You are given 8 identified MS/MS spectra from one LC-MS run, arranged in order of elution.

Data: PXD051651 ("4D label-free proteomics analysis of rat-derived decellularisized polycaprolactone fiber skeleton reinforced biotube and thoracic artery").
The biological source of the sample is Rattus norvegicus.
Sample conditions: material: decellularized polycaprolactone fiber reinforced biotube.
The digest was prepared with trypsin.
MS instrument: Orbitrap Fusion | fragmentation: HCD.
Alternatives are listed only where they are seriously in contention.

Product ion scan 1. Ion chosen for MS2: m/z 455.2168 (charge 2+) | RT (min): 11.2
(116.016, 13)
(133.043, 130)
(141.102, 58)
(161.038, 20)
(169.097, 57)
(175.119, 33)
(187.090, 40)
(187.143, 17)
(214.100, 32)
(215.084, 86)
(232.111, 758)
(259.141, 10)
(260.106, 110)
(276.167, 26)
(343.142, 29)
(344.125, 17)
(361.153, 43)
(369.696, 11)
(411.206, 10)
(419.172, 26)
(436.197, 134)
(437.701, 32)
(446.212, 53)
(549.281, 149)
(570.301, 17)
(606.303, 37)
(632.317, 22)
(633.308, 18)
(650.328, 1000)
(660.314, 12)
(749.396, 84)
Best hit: C[Carbamidomethyl]VTLC[Carbamidomethyl]TR, 99%
Modified residues: carbamidomethylation on C1 and carbamidomethylation on C5
Intensity explained: 85%
Neutral mass: 908.419 Da
Peaks accounted for:
(116.016, 13) <unknown>
(133.043, 130) <a1>
(141.102, 58) <unknown>
(161.038, 20) <unknown>
(169.097, 57) <unknown>
(175.119, 33) <y1>
(187.090, 40) <unknown>
(187.143, 17) <unknown>
(214.100, 32) <unknown>
(215.084, 86) <unknown>
(232.111, 758) <a2>
(259.141, 10) <y2-NH3>
(260.106, 110) <b2>
(276.167, 26) <y2>
(343.142, 29) <b3-H2O>
(344.125, 17) <unknown>
(361.153, 43) <b3>
(369.696, 11) <unknown>
(411.206, 10) <unknown>
(419.172, 26) <y3-NH3>
(436.197, 134) <y3>
(437.701, 32) <unknown>
(446.212, 53) <precursor-H2O^2>
(549.281, 149) <y4>
(570.301, 17) <unknown>
(606.303, 37) <unknown>
(632.317, 22) <y5-H2O>
(633.308, 18) <unknown>
(650.328, 1000) <y5>
(660.314, 12) <unknown>
(749.396, 84) <y6>

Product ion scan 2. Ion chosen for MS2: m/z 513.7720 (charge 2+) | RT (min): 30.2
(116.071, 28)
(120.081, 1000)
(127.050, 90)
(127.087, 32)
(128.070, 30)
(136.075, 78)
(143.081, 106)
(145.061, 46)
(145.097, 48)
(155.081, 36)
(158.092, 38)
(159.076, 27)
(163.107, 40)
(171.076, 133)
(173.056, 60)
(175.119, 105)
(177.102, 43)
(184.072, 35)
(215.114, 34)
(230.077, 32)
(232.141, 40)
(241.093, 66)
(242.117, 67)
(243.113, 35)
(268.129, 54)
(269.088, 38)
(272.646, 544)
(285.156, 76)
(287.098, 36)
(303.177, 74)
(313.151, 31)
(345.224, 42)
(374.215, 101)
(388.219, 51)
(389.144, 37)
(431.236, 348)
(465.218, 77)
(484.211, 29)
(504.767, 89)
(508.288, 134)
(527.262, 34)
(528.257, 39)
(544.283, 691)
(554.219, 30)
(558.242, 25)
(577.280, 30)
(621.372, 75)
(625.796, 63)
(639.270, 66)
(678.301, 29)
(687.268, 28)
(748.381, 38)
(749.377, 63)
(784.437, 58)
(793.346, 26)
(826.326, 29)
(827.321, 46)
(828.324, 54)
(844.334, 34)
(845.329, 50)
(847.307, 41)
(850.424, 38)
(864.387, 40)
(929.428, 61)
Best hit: QNYLYAVR, 90%
Modified residues: none
Intensity explained: 12%
Neutral mass: 1025.529 Da
Peaks accounted for:
(116.071, 28) <unknown>
(120.081, 1000) <unknown>
(127.050, 90) <unknown>
(127.087, 32) <unknown>
(128.070, 30) <unknown>
(136.075, 78) <Y immonium>
(143.081, 106) <unknown>
(145.061, 46) <unknown>
(145.097, 48) <unknown>
(155.081, 36) <unknown>
(158.092, 38) <y1-NH3>
(159.076, 27) <unknown>
(163.107, 40) <unknown>
(171.076, 133) <unknown>
(173.056, 60) <unknown>
(175.119, 105) <y1>
(177.102, 43) <unknown>
(184.072, 35) <unknown>
(215.114, 34) <a2>
(230.077, 32) <unknown>
(232.141, 40) <unknown>
(241.093, 66) <unknown>
(242.117, 67) <unknown>
(243.113, 35) <unknown>
(268.129, 54) <unknown>
(269.088, 38) <unknown>
(272.646, 544) <unknown>
(285.156, 76) <unknown>
(287.098, 36) <unknown>
(303.177, 74) <unknown>
(313.151, 31) <unknown>
(345.224, 42) <y3>
(374.215, 101) <unknown>
(388.219, 51) <unknown>
(389.144, 37) <b3-NH3>
(431.236, 348) <unknown>
(465.218, 77) <unknown>
(484.211, 29) <unknown>
(504.767, 89) <precursor-H2O^2>
(508.288, 134) <y4>
(527.262, 34) <unknown>
(528.257, 39) <unknown>
(544.283, 691) <unknown>
(554.219, 30) <unknown>
(558.242, 25) <unknown>
(577.280, 30) <unknown>
(621.372, 75) <y5>
(625.796, 63) <unknown>
(639.270, 66) <unknown>
(678.301, 29) <unknown>
(687.268, 28) <unknown>
(748.381, 38) <unknown>
(749.377, 63) <unknown>
(784.437, 58) <y6>
(793.346, 26) <unknown>
(826.326, 29) <unknown>
(827.321, 46) <unknown>
(828.324, 54) <unknown>
(844.334, 34) <unknown>
(845.329, 50) <unknown>
(847.307, 41) <unknown>
(850.424, 38) <unknown>
(864.387, 40) <unknown>
(929.428, 61) <unknown>

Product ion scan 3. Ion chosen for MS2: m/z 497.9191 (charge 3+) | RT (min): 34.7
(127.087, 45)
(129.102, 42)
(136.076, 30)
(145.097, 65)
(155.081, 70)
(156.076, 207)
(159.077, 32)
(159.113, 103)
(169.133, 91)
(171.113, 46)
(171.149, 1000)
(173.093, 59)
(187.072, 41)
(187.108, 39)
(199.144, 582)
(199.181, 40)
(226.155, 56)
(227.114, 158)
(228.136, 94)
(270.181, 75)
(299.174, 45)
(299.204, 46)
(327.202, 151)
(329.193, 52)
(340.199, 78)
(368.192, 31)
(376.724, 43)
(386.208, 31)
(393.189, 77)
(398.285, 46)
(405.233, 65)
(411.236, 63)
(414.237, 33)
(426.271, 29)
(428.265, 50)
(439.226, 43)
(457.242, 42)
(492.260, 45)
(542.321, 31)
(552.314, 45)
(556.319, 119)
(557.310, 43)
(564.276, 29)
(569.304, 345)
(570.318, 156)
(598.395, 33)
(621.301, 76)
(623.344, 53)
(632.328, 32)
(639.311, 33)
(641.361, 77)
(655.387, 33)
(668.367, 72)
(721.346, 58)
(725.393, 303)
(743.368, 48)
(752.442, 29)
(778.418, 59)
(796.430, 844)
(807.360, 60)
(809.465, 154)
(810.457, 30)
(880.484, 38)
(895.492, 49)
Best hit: TALINATGEEVAM[Oxidation]R, 90%
Modified residues: oxidation on M13
Intensity explained: 14%
Neutral mass: 1490.735 Da
Peaks accounted for:
(127.087, 45) <unknown>
(129.102, 42) <unknown>
(136.076, 30) <unknown>
(145.097, 65) <a2>
(155.081, 70) <b2-H2O>
(156.076, 207) <unknown>
(159.077, 32) <unknown>
(159.113, 103) <unknown>
(169.133, 91) <unknown>
(171.113, 46) <unknown>
(171.149, 1000) <unknown>
(173.093, 59) <b2>
(187.072, 41) <unknown>
(187.108, 39) <unknown>
(199.144, 582) <unknown>
(199.181, 40) <unknown>
(226.155, 56) <unknown>
(227.114, 158) <unknown>
(228.136, 94) <unknown>
(270.181, 75) <unknown>
(299.174, 45) <unknown>
(299.204, 46) <unknown>
(327.202, 151) <unknown>
(329.193, 52) <y3-CH4SO>
(340.199, 78) <unknown>
(368.192, 31) <unknown>
(376.724, 43) <unknown>
(386.208, 31) <unknown>
(393.189, 77) <y3>
(398.285, 46) <unknown>
(405.233, 65) <unknown>
(411.236, 63) <unknown>
(414.237, 33) <unknown>
(426.271, 29) <unknown>
(428.265, 50) <unknown>
(439.226, 43) <unknown>
(457.242, 42) <unknown>
(492.260, 45) <y4>
(542.321, 31) <unknown>
(552.314, 45) <unknown>
(556.319, 119) <unknown>
(557.310, 43) <unknown>
(564.276, 29) <unknown>
(569.304, 345) <unknown>
(570.318, 156) <unknown>
(598.395, 33) <unknown>
(621.301, 76) <y5>
(623.344, 53) <unknown>
(632.328, 32) <unknown>
(639.311, 33) <unknown>
(641.361, 77) <unknown>
(655.387, 33) <unknown>
(668.367, 72) <b7-NH3>
(721.346, 58) <unknown>
(725.393, 303) <b8-NH3>
(743.368, 48) <y7-CH4SO>
(752.442, 29) <unknown>
(778.418, 59) <unknown>
(796.430, 844) <unknown>
(807.360, 60) <y7>
(809.465, 154) <unknown>
(810.457, 30) <unknown>
(880.484, 38) <unknown>
(895.492, 49) <unknown>

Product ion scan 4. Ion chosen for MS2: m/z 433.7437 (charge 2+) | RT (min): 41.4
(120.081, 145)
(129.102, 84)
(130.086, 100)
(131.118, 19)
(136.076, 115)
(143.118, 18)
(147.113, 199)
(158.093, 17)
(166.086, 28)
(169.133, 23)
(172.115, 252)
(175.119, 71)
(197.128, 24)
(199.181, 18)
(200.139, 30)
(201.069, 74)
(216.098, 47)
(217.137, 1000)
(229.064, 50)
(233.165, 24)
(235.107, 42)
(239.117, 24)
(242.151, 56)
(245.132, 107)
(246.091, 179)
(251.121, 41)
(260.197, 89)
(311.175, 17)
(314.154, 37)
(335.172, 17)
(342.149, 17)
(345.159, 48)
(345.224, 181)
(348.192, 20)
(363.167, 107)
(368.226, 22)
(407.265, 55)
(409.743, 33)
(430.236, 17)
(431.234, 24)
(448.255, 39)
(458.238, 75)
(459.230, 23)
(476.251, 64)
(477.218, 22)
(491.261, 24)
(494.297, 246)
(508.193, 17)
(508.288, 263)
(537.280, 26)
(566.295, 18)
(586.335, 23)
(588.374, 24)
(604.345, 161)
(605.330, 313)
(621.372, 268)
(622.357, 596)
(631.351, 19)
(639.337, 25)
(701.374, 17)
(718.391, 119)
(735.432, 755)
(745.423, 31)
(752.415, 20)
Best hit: MLQSFIK, 99%
Modified residues: none
Intensity explained: 53%
Neutral mass: 865.473 Da
Peaks accounted for:
(120.081, 145) <F immonium>
(129.102, 84) <y1-H2O>
(130.086, 100) <y1-NH3>
(131.118, 19) <unknown>
(136.076, 115) <unknown>
(143.118, 18) <unknown>
(147.113, 199) <y1>
(158.093, 17) <unknown>
(166.086, 28) <unknown>
(169.133, 23) <unknown>
(172.115, 252) <unknown>
(175.119, 71) <unknown>
(197.128, 24) <unknown>
(199.181, 18) <unknown>
(200.139, 30) <unknown>
(201.069, 74) <unknown>
(216.098, 47) <internal QS>
(217.137, 1000) <a2>
(229.064, 50) <unknown>
(233.165, 24) <unknown>
(235.107, 42) <internal SF>
(239.117, 24) <unknown>
(242.151, 56) <internal LQ>
(245.132, 107) <b2>
(246.091, 179) <unknown>
(251.121, 41) <unknown>
(260.197, 89) <y2>
(311.175, 17) <unknown>
(314.154, 37) <unknown>
(335.172, 17) <unknown>
(342.149, 17) <unknown>
(345.159, 48) <internal QSF-H2O>
(345.224, 181) <unknown>
(348.192, 20) <internal SFI>
(363.167, 107) <internal QSF>
(368.226, 22) <y6^2>
(407.265, 55) <y3>
(409.743, 33) <unknown>
(430.236, 17) <unknown>
(431.234, 24) <unknown>
(448.255, 39) <unknown>
(458.238, 75) <unknown>
(459.230, 23) <unknown>
(476.251, 64) <internal LQSF>
(477.218, 22) <unknown>
(491.261, 24) <unknown>
(494.297, 246) <y4>
(508.193, 17) <unknown>
(508.288, 263) <unknown>
(537.280, 26) <unknown>
(566.295, 18) <unknown>
(586.335, 23) <unknown>
(588.374, 24) <unknown>
(604.345, 161) <y5-H2O>
(605.330, 313) <y5-NH3>
(621.372, 268) <unknown>
(622.357, 596) <y5>
(631.351, 19) <unknown>
(639.337, 25) <unknown>
(701.374, 17) <unknown>
(718.391, 119) <unknown>
(735.432, 755) <unknown>
(745.423, 31) <unknown>
(752.415, 20) <unknown>

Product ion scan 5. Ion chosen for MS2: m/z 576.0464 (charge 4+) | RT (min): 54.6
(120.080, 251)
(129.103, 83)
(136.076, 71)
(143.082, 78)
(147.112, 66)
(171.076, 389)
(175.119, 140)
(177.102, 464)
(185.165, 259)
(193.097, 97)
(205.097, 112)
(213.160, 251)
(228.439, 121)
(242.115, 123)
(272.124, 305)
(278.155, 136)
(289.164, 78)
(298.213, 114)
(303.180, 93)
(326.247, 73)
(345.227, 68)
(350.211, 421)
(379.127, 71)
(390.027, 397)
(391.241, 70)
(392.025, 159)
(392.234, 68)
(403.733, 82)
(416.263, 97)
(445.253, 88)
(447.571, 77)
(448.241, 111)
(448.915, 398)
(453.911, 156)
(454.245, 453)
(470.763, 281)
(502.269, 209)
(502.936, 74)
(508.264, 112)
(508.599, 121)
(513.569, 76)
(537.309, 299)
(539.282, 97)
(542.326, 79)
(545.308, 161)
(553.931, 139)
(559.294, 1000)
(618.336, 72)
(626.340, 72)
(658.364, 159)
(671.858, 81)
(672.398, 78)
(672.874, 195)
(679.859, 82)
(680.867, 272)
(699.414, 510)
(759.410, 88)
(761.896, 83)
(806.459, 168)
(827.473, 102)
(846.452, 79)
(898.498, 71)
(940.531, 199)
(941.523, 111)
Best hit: IVLESLQDTQAQESTVGGGVNR, 99%
Modified residues: none
Intensity explained: 23%
Neutral mass: 2300.156 Da
Peaks accounted for:
(120.080, 251) <unknown>
(129.103, 83) <unknown>
(136.076, 71) <unknown>
(143.082, 78) <unknown>
(147.112, 66) <unknown>
(171.076, 389) <unknown>
(175.119, 140) <y1>
(177.102, 464) <unknown>
(185.165, 259) <a2>
(193.097, 97) <unknown>
(205.097, 112) <unknown>
(213.160, 251) <b2>
(228.439, 121) <unknown>
(242.115, 123) <unknown>
(272.124, 305) <unknown>
(278.155, 136) <unknown>
(289.164, 78) <y2>
(298.213, 114) <unknown>
(303.180, 93) <unknown>
(326.247, 73) <b3>
(345.227, 68) <unknown>
(350.211, 421) <unknown>
(379.127, 71) <unknown>
(390.027, 397) <unknown>
(391.241, 70) <unknown>
(392.025, 159) <unknown>
(392.234, 68) <unknown>
(403.733, 82) <unknown>
(416.263, 97) <unknown>
(445.253, 88) <y4>
(447.571, 77) <unknown>
(448.241, 111) <unknown>
(448.915, 398) <unknown>
(453.911, 156) <unknown>
(454.245, 453) <unknown>
(470.763, 281) <unknown>
(502.269, 209) <y5>
(502.936, 74) <unknown>
(508.264, 112) <unknown>
(508.599, 121) <unknown>
(513.569, 76) <unknown>
(537.309, 299) <unknown>
(539.282, 97) <unknown>
(542.326, 79) <b5>
(545.308, 161) <unknown>
(553.931, 139) <unknown>
(559.294, 1000) <y6>
(618.336, 72) <unknown>
(626.340, 72) <unknown>
(658.364, 159) <y7>
(671.858, 81) <unknown>
(672.398, 78) <unknown>
(672.874, 195) <unknown>
(679.859, 82) <unknown>
(680.867, 272) <unknown>
(699.414, 510) <unknown>
(759.410, 88) <y8>
(761.896, 83) <unknown>
(806.459, 168) <unknown>
(827.473, 102) <unknown>
(846.452, 79) <y9>
(898.498, 71) <b8>
(940.531, 199) <unknown>
(941.523, 111) <unknown>

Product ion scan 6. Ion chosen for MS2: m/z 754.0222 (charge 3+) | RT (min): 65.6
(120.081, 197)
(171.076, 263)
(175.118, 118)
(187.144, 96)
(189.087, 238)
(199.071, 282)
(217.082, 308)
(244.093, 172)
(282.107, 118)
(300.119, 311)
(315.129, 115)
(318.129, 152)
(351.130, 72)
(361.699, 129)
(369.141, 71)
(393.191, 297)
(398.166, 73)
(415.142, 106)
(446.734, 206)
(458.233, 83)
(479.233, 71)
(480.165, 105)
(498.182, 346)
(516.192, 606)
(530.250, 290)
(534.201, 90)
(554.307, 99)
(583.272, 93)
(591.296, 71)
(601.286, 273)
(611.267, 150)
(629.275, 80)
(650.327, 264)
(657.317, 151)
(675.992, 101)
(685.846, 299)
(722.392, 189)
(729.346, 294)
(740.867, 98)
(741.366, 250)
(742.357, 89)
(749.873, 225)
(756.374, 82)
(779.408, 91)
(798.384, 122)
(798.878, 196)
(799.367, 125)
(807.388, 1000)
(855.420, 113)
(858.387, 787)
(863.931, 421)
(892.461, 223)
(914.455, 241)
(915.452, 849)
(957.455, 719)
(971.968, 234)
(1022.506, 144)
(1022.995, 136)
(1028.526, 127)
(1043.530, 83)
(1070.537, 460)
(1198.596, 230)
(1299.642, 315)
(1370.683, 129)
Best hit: ESTDTIDQATQLVEQAHSMR, 99%
Modified residues: none
Intensity explained: 70%
Neutral mass: 2259.045 Da
Peaks accounted for:
(120.081, 197) <unknown>
(171.076, 263) <unknown>
(175.118, 118) <y1>
(187.144, 96) <unknown>
(189.087, 238) <a2>
(199.071, 282) <b2-H2O>
(217.082, 308) <b2>
(244.093, 172) <internal DQ>
(282.107, 118) <unknown>
(300.119, 311) <b3-H2O>
(315.129, 115) <internal DQA>
(318.129, 152) <b3>
(351.130, 72) <unknown>
(361.699, 129) <unknown>
(369.141, 71) <unknown>
(393.191, 297) <y3>
(398.166, 73) <unknown>
(415.142, 106) <b4-H2O>
(446.734, 206) <unknown>
(458.233, 83) <unknown>
(479.233, 71) <y8^2>
(480.165, 105) <unknown>
(498.182, 346) <unknown>
(516.192, 606) <b5-H2O>
(530.250, 290) <y4>
(534.201, 90) <b5>
(554.307, 99) <unknown>
(583.272, 93) <y5-H2O>
(591.296, 71) <y10-NH3^2>
(601.286, 273) <y5>
(611.267, 150) <unknown>
(629.275, 80) <b6-H2O>
(650.327, 264) <y11^2>
(657.317, 151) <unknown>
(675.992, 101) <unknown>
(685.846, 299) <y12^2>
(722.392, 189) <unknown>
(729.346, 294) <y6>
(740.867, 98) <y13-H2O^2>
(741.366, 250) <y13-NH3^2>
(742.357, 89) <unknown>
(749.873, 225) <y13^2>
(756.374, 82) <unknown>
(779.408, 91) <unknown>
(798.384, 122) <y14-H2O^2>
(798.878, 196) <y14-NH3^2>
(799.367, 125) <unknown>
(807.388, 1000) <y14^2>
(855.420, 113) <y15-NH3^2>
(858.387, 787) <y7>
(863.931, 421) <y15^2>
(892.461, 223) <unknown>
(914.455, 241) <y16^2>
(915.452, 849) <unknown>
(957.455, 719) <y8>
(971.968, 234) <y17^2>
(1022.506, 144) <unknown>
(1022.995, 136) <unknown>
(1028.526, 127) <unknown>
(1043.530, 83) <unknown>
(1070.537, 460) <y9>
(1198.596, 230) <y10>
(1299.642, 315) <y11>
(1370.683, 129) <y12>

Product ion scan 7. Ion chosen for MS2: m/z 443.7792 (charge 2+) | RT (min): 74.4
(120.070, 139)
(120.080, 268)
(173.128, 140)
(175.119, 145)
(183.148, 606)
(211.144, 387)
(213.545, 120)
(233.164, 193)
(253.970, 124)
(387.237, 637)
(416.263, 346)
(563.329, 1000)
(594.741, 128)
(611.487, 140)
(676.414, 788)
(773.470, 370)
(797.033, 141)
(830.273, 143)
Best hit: LPLFGLAR, 99%
Modified residues: none
Intensity explained: 78%
Neutral mass: 885.544 Da
Peaks accounted for:
(120.070, 139) <unknown>
(120.080, 268) <F immonium>
(173.128, 140) <unknown>
(175.119, 145) <y1>
(183.148, 606) <a2>
(211.144, 387) <b2>
(213.545, 120) <unknown>
(233.164, 193) <unknown>
(253.970, 124) <unknown>
(387.237, 637) <y7^2>
(416.263, 346) <y4>
(563.329, 1000) <y5>
(594.741, 128) <unknown>
(611.487, 140) <unknown>
(676.414, 788) <y6>
(773.470, 370) <y7>
(797.033, 141) <unknown>
(830.273, 143) <unknown>

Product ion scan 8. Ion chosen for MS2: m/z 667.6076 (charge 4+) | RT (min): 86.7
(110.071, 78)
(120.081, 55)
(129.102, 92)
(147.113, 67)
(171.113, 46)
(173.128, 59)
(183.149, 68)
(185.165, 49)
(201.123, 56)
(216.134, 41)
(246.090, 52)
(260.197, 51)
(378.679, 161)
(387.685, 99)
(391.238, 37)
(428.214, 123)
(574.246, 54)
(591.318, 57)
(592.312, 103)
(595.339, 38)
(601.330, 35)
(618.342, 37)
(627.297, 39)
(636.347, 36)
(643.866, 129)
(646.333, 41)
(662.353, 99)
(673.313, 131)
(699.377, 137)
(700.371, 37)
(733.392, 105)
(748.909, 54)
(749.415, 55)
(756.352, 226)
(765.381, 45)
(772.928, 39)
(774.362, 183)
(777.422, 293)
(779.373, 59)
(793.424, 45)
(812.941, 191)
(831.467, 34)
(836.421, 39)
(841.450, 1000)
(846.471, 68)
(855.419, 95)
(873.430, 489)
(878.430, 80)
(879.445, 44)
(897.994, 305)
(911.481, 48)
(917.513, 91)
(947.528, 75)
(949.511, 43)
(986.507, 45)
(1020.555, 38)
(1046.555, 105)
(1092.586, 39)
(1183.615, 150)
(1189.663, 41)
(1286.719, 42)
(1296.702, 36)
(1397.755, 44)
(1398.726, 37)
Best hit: SKDDQVTVIGAGVTLHEALAAAEMLK, 99%
Modified residues: none
Intensity explained: 80%
Neutral mass: 2666.401 Da
Peaks accounted for:
(110.071, 78) <H immonium>
(120.081, 55) <unknown>
(129.102, 92) <y1-H2O>
(147.113, 67) <y1>
(171.113, 46) <internal IG>
(173.128, 59) <internal VT-CO>
(183.149, 68) <unknown>
(185.165, 49) <unknown>
(201.123, 56) <internal VT>
(216.134, 41) <b2>
(246.090, 52) <unknown>
(260.197, 51) <y2>
(378.679, 161) <b7-H2O^2>
(387.685, 99) <b7^2>
(391.238, 37) <y3>
(428.214, 123) <b8-H2O^2>
(574.246, 54) <b5>
(591.318, 57) <y5>
(592.312, 103) <y11^2>
(595.339, 38) <unknown>
(601.330, 35) <unknown>
(618.342, 37) <unknown>
(627.297, 39) <unknown>
(636.347, 36) <unknown>
(643.866, 129) <unknown>
(646.333, 41) <unknown>
(662.353, 99) <y6>
(673.313, 131) <b6>
(699.377, 137) <y13^2>
(700.371, 37) <unknown>
(733.392, 105) <y7>
(748.909, 54) <y14^2>
(749.415, 55) <y14^2 M+1>
(756.352, 226) <b7-H2O>
(765.381, 45) <unknown>
(772.928, 39) <unknown>
(774.362, 183) <b7>
(777.422, 293) <y15^2>
(779.373, 59) <unknown>
(793.424, 45) <unknown>
(812.941, 191) <y16^2>
(831.467, 34) <unknown>
(836.421, 39) <unknown>
(841.450, 1000) <y17^2>
(846.471, 68) <y8>
(855.419, 95) <b8-H2O>
(873.430, 489) <b8>
(878.430, 80) <unknown>
(879.445, 44) <unknown>
(897.994, 305) <y18^2>
(911.481, 48) <unknown>
(917.513, 91) <y9>
(947.528, 75) <y19^2>
(949.511, 43) <unknown>
(986.507, 45) <b9>
(1020.555, 38) <unknown>
(1046.555, 105) <y10>
(1092.586, 39) <unknown>
(1183.615, 150) <y11>
(1189.663, 41) <unknown>
(1286.719, 42) <unknown>
(1296.702, 36) <y12>
(1397.755, 44) <y13>
(1398.726, 37) <unknown>